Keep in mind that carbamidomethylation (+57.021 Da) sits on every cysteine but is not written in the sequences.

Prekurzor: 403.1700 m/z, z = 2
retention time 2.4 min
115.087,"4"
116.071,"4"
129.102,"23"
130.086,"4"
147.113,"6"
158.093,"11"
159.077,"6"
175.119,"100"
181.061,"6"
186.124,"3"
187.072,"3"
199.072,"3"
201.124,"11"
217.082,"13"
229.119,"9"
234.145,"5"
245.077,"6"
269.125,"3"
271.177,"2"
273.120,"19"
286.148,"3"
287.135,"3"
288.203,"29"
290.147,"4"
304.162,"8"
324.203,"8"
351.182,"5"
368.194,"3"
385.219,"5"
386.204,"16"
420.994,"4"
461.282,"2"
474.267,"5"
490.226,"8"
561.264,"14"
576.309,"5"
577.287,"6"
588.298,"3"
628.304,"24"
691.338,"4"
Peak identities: y1 +R (175.119); y2 +E (304.162); y4 +GE (490.226); y5 +A (561.264); b2 +DE (245.077); y1-NH3 (158.093); y2-H2O (286.148); y2-NH3 (287.135); a2 (217.082); internal GE-CO (159.077); internal GE (187.072)
Peptide matches:
1. DEAGEER (prob. 90%)
Calculated mass: 804.3250 Da; Matched intensity: 44%; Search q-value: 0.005; From protein: Myosin-14 (MYH14, Q7Z406); Organism: Homo sapiens

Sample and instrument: Sample: Homo sapiens. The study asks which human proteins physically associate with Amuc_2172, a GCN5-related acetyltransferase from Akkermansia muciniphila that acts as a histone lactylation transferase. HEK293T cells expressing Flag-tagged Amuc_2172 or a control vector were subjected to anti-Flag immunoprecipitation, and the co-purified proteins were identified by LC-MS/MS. Sample details: strain: HEK293T; material: cells; genotype: overexpression of Flag-tagged Amuc_2172; treatment: bait: Flag-Amuc_2172; extract: anti-Flag immunoprecipitation. The enzyme used for digestion was trypsin. Fragmentation: HCD; instrument: Orbitrap Fusion Lumos.